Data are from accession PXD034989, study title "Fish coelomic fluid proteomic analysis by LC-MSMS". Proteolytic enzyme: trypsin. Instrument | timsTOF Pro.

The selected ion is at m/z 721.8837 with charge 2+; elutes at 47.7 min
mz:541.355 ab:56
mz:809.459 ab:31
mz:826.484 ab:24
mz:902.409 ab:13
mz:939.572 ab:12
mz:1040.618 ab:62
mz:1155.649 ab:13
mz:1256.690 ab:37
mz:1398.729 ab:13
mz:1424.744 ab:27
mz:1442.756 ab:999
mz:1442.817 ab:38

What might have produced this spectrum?
GETDTLGLDLRPR
Match confidence: 99%

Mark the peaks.
1442.756: precursor, 1040.618: y9, 541.355: y4, 1256.690: y11, 809.459: y7-NH3, 826.484: y7, 1155.649: y10, 902.409: b9, 939.572: y8

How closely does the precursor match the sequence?
Since the calculated m/z is 721.8835, the error works out to +0.2 ppm.

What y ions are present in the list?
y4, y7, y8, y9, y10 and y11.